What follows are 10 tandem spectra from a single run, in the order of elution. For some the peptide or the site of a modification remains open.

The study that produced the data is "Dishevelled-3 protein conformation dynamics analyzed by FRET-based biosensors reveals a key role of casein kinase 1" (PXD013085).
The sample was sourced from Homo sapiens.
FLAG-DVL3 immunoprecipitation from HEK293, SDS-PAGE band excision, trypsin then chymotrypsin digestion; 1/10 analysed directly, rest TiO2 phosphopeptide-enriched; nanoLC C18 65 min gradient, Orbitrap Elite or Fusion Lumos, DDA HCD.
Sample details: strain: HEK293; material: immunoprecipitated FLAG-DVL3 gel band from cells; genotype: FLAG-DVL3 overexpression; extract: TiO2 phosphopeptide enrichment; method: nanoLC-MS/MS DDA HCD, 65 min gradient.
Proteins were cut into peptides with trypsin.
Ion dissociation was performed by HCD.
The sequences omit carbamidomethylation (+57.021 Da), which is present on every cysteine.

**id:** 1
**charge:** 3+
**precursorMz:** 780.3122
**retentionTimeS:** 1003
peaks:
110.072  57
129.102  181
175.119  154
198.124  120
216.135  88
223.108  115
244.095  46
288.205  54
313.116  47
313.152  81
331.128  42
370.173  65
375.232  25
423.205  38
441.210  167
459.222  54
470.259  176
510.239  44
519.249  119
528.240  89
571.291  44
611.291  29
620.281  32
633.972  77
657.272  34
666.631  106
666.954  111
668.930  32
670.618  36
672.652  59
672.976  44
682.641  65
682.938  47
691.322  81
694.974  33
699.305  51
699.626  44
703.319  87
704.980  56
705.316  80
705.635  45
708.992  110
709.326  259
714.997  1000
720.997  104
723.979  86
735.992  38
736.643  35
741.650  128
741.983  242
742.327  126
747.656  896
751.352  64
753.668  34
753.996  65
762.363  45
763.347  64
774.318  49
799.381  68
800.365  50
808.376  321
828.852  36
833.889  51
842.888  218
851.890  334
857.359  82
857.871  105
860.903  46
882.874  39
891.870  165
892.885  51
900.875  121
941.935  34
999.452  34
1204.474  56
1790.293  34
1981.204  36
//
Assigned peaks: y1 (175.119), y2 (288.205), y3 (375.232), y6 (799.381), y8 2+ (519.249), y10 2+ (620.281), y15 2+ (828.852), y16 2+ (857.359), y17 2+ (900.875), b3 (244.095), y8-H3PO4 2+ (470.259), y8-H2O 2+ (510.239), y10-H3PO4 2+ (571.291), y14-H3PO4 2+ (751.352), y16-H3PO4 2+ (808.376), y17-H3PO4 2+ (851.890), y17-H2O 2+ (891.870), y19-H3PO4 2+ (999.452), b4-H3PO4 (313.116), b5-H3PO4 (441.210), b6-H3PO4 (528.240), b14-H3PO4 (1204.474), parent-H3PO4 3+ (747.656), parent-H2O 3+ (774.318), int KS-H2O (198.124), int KS (216.135), Imm-H (110.072)
Candidates:
1) AGDS(ph)KSGGSGSESDHTTRS(ph)SLR | long shot
2) AGDS(ph)KSGGSGSESDHTT(ph)RSSLR | long shot
3) AGDS(ph)KSGGSGSESDHT(ph)TRSSLR | long shot
4) AGDS(ph)KSGGSGSESDHTTRSS(ph)LR | long shot
Positional isomers that this scan does not fully resolve.

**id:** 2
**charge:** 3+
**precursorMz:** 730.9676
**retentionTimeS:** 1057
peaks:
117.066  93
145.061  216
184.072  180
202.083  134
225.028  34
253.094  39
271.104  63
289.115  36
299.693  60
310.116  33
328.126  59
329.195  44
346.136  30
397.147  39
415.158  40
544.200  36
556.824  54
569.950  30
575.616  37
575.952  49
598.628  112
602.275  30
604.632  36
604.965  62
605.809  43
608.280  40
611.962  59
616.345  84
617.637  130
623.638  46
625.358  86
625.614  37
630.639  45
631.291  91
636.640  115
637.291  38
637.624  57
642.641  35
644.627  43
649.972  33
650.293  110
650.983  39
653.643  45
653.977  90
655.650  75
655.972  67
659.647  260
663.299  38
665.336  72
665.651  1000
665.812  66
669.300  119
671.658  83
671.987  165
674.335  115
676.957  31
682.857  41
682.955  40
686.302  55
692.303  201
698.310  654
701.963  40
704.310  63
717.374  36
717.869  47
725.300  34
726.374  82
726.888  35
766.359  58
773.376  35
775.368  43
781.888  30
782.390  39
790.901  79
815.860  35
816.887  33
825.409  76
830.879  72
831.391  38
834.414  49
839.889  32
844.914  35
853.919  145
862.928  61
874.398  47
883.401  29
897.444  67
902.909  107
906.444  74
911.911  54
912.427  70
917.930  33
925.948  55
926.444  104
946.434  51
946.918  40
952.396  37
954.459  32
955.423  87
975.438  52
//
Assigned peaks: y3 (329.195), y5 2+ (299.693), y10 2+ (605.809), y11 2+ (674.335), y13 2+ (775.368), y14 2+ (839.889), y18 3+ (682.955), y19 3+ (701.963), b2 (145.061), b3 (202.083), b4 (289.115), b5 (346.136), y10-H3PO4 2+ (556.824), y11-H2O 2+ (665.336), y12-H3PO4 2+ (682.857), y13-H3PO4 2+ (726.374), y13-H2O 2+ (766.359), y14-H3PO4 2+ (790.901), y14-H2O 2+ (830.879), y15-H3PO4 2+ (874.398), y16-H3PO4 2+ (902.909), y17-H3PO4 2+ (946.434), b3-H2O (184.072), b4-H2O (271.104), b5-H2O (328.126), b6-H3PO4 (415.158), b7-H3PO4 (544.200), a2 (117.066), parent-H3PO4 3+ (698.310), parent-NH3 3+ (725.300)
Candidates:
1) SGGSGS(ph)ESDHTTRSS(ph)LRGPR | long shot
2) SGGSGS(ph)ESDHT(ph)TRSSLRGPR | long shot
3) SGGSGS(ph)ESDHTT(ph)RSSLRGPR | long shot
4) SGGSGS(ph)ESDHTTRS(ph)SLRGPR | long shot
Positional isomers that this scan does not fully resolve.

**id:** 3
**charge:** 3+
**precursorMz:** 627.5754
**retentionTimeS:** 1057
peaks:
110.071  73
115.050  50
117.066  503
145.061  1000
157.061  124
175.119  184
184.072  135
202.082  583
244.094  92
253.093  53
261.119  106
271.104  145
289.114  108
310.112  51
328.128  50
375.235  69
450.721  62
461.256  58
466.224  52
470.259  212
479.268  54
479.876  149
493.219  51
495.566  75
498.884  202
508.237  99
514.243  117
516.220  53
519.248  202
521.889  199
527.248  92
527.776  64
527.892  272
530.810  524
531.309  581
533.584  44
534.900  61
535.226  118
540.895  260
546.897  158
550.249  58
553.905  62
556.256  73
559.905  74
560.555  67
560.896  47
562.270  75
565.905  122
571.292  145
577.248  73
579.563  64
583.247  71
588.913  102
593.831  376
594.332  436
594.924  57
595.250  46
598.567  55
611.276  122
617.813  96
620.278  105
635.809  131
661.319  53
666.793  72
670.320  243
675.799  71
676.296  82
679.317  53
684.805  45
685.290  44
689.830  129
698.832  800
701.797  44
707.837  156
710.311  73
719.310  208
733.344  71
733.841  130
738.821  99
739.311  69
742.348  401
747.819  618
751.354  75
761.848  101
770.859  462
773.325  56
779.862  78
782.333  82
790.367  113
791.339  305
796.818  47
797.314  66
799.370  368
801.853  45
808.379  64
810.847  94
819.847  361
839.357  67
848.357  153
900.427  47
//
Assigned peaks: y1 (175.119), y3 (375.235), y7 (900.427), y7 2+ (450.721), y8 2+ (519.248), y10 2+ (620.278), y11 2+ (684.805), y13 2+ (796.818), y14 3+ (560.555), y15 3+ (579.563), y16 3+ (598.567), b2 (145.061), b3 (202.082), b4 (289.114), y8-H3PO4 2+ (470.259), y9-H3PO4 2+ (527.776), y10-H3PO4 2+ (571.292), y10-H2O 2+ (611.276), y11-H3PO4 2+ (635.809), y11-H2O 2+ (675.799), y12-H3PO4 2+ (719.310), y13-H3PO4 2+ (747.819), y14-H3PO4 2+ (791.339), y15-H3PO4 2+ (819.847), y16-H3PO4 2+ (848.357), b3-H2O (184.072), b4-H2O (271.104), b5-H2O (328.128), a2 (117.066), a4 (261.119), parent-H3PO4 3+ (594.924), int GG (115.050), int DH (253.093), Imm-H (110.071), y11-H2O 2+ M+1 (676.296), y13 2+ M+1 (797.314)
Candidates:
1) SGGSGS(ph)ESDHTTRS(ph)SLR | toss-up
2) SGGSGS(ph)ESDHT(ph)TRSSLR | long shot
3) SGGSGS(ph)ESDHTT(ph)RSSLR | long shot
4) SGGSGS(ph)ESDHTTRSS(ph)LR | long shot
Positional isomers that this scan does not fully resolve.

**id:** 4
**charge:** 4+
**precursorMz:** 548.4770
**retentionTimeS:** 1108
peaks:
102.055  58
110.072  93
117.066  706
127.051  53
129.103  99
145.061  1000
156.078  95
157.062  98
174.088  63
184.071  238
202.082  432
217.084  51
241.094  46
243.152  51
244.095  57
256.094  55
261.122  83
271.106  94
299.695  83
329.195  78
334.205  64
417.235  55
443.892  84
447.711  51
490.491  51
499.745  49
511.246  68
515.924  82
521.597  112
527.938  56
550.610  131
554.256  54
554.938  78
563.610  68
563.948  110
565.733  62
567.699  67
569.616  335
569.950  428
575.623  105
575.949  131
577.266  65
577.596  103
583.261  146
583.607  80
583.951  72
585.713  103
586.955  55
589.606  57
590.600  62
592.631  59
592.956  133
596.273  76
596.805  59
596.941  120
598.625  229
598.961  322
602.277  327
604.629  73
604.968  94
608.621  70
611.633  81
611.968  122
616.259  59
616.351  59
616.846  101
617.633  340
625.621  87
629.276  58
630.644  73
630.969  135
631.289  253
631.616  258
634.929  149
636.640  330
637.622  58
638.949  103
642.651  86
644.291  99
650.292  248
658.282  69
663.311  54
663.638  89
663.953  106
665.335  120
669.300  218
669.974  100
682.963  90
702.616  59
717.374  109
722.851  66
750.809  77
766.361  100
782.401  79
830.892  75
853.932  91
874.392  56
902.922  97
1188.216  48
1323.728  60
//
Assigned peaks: y3 (329.195), y4 2+ (243.152), y5 2+ (299.695), y16 3+ (634.929), y17 3+ (663.953), y18 3+ (682.963), b2 (145.061), b3 (202.082), y6-H3PO4 2+ (334.205), y10-H3PO4 2+ (596.805), y11-H3PO4 2+ (665.335), y12-H3PO4 2+ (722.851), y13-H3PO4 2+ (766.361), y14-H3PO4 2+ (830.892), y15-H3PO4 2+ (874.392), y16-H3PO4 2+ (902.922), b2-H2O (127.051), b3-H2O (184.071), b4-H2O (271.106), a2 (117.066), a3 (174.088), Imm-E (102.055), Imm-H (110.072)
Candidates:
1) SGGSGSESDHTTRS(ph)S(ph)LRGPR | long shot
2) SGGSGSESDHT(ph)TRSS(ph)LRGPR | long shot
3) SGGSGSESDHTT(ph)RSS(ph)LRGPR | long shot
4) SGGSGSESDHT(ph)T(ph)RSSLRGPR | long shot
Positional isomers that this scan does not fully resolve.

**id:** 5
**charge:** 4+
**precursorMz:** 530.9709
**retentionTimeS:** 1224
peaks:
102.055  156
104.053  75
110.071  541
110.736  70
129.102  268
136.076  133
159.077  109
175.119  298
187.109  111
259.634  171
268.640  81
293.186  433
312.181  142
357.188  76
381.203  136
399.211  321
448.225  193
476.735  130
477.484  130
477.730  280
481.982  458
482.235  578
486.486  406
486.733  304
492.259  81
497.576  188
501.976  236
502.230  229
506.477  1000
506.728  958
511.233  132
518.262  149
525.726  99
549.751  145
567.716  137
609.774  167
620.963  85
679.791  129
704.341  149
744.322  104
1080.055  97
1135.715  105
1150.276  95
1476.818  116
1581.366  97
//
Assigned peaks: y1 (175.119), y2 (312.181), b3 (357.188), b9 2+ (525.726), b11 2+ (609.774), y3-H3PO4 (381.203), y4-H3PO4 (518.262), y4-H3PO4 2+ (259.634), b8-H3PO4 2+ (448.225), b9-H3PO4 2+ (476.735), b13-H2O 2+ (679.791), b14-H3PO4 2+ (704.341), b14-H2O 2+ (744.322), a1 (102.055), parent-H3PO4 4+ (506.477), Imm-H (110.071), parent-H3PO4 4+ M+1 (506.728)
Candidates:
1) ERAPS(ph)ERSGPAASEHS(ph)HR | long shot
2) ERAPS(ph)ERSGPAAS(ph)EHSHR | long shot
3) ERAPSERS(ph)GPAASEHS(ph)HR | long shot
4) ERAPSERS(ph)GPAAS(ph)EHSHR | long shot
Positional isomers that this scan does not fully resolve.

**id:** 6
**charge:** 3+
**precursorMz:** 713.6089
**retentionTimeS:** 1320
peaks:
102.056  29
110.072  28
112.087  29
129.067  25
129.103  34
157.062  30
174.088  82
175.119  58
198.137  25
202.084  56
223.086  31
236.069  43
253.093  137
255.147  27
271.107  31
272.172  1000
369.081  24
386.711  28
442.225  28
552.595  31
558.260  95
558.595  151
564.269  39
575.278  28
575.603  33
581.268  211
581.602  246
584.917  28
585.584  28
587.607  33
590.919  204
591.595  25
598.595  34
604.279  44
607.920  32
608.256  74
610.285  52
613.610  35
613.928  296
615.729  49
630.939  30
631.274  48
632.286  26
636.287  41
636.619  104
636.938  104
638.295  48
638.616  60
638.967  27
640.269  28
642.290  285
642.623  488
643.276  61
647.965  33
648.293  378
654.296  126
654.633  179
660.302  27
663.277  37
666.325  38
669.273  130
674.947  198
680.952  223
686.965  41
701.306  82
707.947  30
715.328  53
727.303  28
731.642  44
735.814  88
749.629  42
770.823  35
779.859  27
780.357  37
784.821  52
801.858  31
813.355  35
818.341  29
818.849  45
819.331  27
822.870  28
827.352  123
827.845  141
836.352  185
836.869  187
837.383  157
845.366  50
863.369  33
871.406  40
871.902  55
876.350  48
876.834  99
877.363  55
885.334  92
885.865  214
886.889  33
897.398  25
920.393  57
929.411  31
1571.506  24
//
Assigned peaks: y1 (175.119), y2 (272.172), y10 2+ (715.328), y13 2+ (885.865), y13 3+ (590.919), b2 (202.084), b3 (369.081), y2-NH3 (255.147), y7-H3PO4 2+ (442.225), y10-H3PO4 2+ (666.325), y13-NH3 2+ (877.363), y14-H3PO4 2+ (920.393), b3-H3PO4 (271.107), b13-H3PO4 2+ (801.858), b14-H3PO4 2+ (885.334), a2 (174.088), parent-H3PO4 3+ (680.952), parent-NH3 3+ (707.947), Imm-E (102.056), Imm-R-NH3 (112.087)
Candidates:
1) NSS(ph)PEDRYEEQERS(ph)PR | very likely
Order taken from the database: N1-S2, P4-D6, R7-S14

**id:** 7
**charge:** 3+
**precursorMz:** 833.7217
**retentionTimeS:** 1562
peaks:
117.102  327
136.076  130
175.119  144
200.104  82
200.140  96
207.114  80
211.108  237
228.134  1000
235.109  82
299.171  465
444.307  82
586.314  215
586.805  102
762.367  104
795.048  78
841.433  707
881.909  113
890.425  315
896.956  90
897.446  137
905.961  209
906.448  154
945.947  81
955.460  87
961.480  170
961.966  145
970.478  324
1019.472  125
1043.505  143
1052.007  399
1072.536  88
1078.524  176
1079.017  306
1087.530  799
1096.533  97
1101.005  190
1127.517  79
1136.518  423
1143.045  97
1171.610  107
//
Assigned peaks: y1 (175.119), y3 (444.307), y10 (1171.610), y10 2+ (586.314), y16 2+ (890.425), y18 2+ (1019.472), y19 2+ (1101.005), y20 2+ (1136.518), b2 (228.134), b3 (299.171), y16-H3PO4 2+ (841.433), y16-NH3 2+ (881.909), y17-H3PO4 2+ (905.961), y17-H2O 2+ (945.947), y18-H3PO4 2+ (970.478), y19-H3PO4 2+ (1052.007), y20-H3PO4 2+ (1087.530), y20-H2O 2+ (1127.517), b2-NH3 (211.108), a2 (200.140), int QA (200.104), int AY-CO (207.114), int AY (235.109), Imm-Y (136.076)
Candidates:
1) VQAYEEPSVASS(ph)PNGKESDLRR | toss-up
2) VQAYEEPS(ph)VASSPNGKESDLRR | long shot
3) VQAYEEPSVAS(ph)SPNGKESDLRR | long shot
Positional isomers that this scan does not fully resolve.

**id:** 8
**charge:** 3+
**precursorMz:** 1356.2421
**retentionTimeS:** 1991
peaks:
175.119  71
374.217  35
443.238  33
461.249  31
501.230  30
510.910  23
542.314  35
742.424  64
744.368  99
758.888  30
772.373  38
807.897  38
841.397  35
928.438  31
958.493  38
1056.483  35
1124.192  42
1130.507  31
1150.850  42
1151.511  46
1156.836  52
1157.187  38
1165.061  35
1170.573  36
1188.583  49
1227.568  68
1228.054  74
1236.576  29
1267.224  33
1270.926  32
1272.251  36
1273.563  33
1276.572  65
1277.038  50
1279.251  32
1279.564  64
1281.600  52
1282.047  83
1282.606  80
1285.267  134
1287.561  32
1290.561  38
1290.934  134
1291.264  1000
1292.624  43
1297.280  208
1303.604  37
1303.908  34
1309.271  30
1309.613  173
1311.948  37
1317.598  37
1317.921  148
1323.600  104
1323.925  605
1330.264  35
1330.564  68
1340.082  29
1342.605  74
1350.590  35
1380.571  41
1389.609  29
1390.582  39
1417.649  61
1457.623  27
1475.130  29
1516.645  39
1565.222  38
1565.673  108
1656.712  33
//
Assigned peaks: y1 (175.119), y3 (374.217), y4 (461.249), y9 (1056.483), b6 (501.230), b8 (744.368), b13 (1309.613), b15 2+ (772.373), b16 2+ (807.897), b25 2+ (1276.572), y4-H2O (443.238), y5-H2O (542.314), y7-H3PO4 (742.424), y9-H3PO4 (958.493), y11-H3PO4 (1188.583), y12-H3PO4 (1303.604), y13-H3PO4 (1417.649), y24-H3PO4 2+ (1282.047), y25-H3PO4 2+ (1330.564), b13-NH3 (1292.624), b25-H3PO4 2+ (1227.568), parent-H3PO4 3+ (1323.600), parent-NH3 3+ (1350.590)
Candidates:
1) TGGIGDSRPPSFHPHAGGGS(ph)QENLDNDTETDS(ph)LVSAQR | toss-up
2) TGGIGDSRPPSFHPHAGGGS(ph)QENLDNDTETDSLVS(ph)AQR | long shot
Positional isomers that this scan does not fully resolve.

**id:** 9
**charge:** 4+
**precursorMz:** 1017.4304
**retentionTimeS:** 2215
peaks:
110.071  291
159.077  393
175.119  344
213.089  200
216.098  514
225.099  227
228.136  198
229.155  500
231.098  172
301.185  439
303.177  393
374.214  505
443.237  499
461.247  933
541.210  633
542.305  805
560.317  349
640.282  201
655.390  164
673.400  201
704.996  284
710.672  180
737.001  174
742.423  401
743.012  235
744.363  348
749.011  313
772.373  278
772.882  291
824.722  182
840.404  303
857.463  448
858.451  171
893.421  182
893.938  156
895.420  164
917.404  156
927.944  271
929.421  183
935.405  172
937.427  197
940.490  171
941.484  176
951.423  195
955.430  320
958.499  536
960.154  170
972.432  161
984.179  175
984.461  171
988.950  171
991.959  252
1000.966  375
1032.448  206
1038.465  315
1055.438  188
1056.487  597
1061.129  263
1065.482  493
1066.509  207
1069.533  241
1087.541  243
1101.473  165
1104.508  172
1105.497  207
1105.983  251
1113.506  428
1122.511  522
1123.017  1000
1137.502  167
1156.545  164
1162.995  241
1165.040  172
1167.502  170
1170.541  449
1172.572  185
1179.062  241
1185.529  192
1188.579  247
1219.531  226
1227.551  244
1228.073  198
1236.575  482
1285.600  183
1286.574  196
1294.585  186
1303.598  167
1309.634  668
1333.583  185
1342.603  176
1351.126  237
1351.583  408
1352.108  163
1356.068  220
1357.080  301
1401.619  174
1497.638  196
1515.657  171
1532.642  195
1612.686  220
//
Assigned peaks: y1 (175.119), y2 (303.177), y3 (374.214), y4 (541.210), y5 (640.282), y7 (840.404), y8 (955.430), y9 (1056.487), y10 (1185.529), y11 (1286.574), y13 (1515.657), b2 (159.077), b3 (216.098), b8 (744.363), b12 (1172.572), b13 (1309.634), b15 2+ (772.373), b19 2+ (893.421), b26 2+ (1333.583), y4-H3PO4 (443.237), y5-H3PO4 (542.305), y6-H3PO4 (655.390), y7-H3PO4 (742.423), y8-H3PO4 (857.463), y8-H2O (937.427), y9-H3PO4 (958.499), y9-H2O (1038.465), y10-H3PO4 (1087.541), y10-H2O (1167.502), y11-H3PO4 (1188.579), y12-H3PO4 (1303.598), y13-H2O (1497.638), b20-H3PO4 2+ (927.944), b21-H3PO4 2+ (991.959), b21-NH3 2+ (1032.448), b23-H3PO4 2+ (1113.506), b25-H3PO4 2+ (1227.551), int TE-H2O (213.089), int NL (228.136), int TE (231.098), Imm-H (110.071)
Candidates:
1) TGGIGDSRPPSFHPHAGGGS(ph)QENLDNDTETDSLVS(ph)AQR | toss-up
2) TGGIGDSRPPSFHPHAGGGSQENLDNDT(ph)ETDSLVS(ph)AQR | long shot
3) TGGIGDSRPPSFHPHAGGGS(ph)QENLDNDTETDS(ph)LVSAQR | long shot
4) TGGIGDSRPPSFHPHAGGGSQENLDNDT(ph)ETDS(ph)LVSAQR | long shot
Positional isomers that this scan does not fully resolve.

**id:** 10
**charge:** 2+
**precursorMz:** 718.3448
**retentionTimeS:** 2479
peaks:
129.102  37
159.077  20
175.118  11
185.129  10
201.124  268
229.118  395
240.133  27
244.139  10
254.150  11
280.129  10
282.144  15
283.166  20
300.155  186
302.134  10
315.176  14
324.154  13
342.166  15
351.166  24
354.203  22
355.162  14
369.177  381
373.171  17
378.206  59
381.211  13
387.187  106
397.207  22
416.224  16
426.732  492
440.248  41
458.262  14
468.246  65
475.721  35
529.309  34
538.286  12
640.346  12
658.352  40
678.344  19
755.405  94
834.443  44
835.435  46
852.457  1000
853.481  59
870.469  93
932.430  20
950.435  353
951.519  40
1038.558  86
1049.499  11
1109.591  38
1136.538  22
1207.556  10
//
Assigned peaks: y1 (175.118), y8 (950.435), y8 2+ (475.721), y9 (1049.499), y10 (1136.538), b2 (229.118), b3 (300.155), b4 (387.187), y2-H3PO4 (244.139), y3-H3PO4 (315.176), y4-H3PO4 (416.224), y5-H3PO4 (529.309), y6-H3PO4 (658.352), y7-H3PO4 (755.405), y7-H3PO4 2+ (378.206), y8-H3PO4 (852.457), y8-H2O (932.430), y8-H3PO4 2+ (426.732), y9-H3PO4 (951.519), y10-H3PO4 (1038.558), y11-H3PO4 (1109.591), b3-H2O (282.144), b4-H2O (369.177), b5-H2O (468.246), a2 (201.124), int AS (159.077), int LA (185.129), int PPE (324.154), int SVPP (381.211), int PPELT (538.286)
Candidates:
1) DLASVPPELTAS(ph)R | very likely
2) DLASVPPELT(ph)ASR | long shot
Positional isomers that this scan does not fully resolve.
Order taken from the database: D1-L2, P6-S12